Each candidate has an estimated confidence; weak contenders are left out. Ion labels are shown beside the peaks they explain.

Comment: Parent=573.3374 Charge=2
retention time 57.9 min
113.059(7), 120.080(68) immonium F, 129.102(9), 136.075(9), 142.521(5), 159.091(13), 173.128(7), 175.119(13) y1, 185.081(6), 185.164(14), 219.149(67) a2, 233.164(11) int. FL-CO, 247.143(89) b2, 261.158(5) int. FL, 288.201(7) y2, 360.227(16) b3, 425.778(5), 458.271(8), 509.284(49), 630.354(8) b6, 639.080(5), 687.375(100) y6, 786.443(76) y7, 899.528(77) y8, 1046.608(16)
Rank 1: VFLVGNVEIR (99%)
Modified residues: none; Mass error: -0.2 ppm; Share of listed intensity explained: 78%; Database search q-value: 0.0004; Measured neutral mass: 1144.660 Da; Stretches of unproven order: V1-F2, G5-N6, V7-E8

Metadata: The sample originates from Homo sapiens. The sample: material: intervertebral disc; clinical group: degenerative disc disease. The digest was prepared with trypsin. Spectra were acquired by HCD fragmentation; the instrument was Q Exactive HF.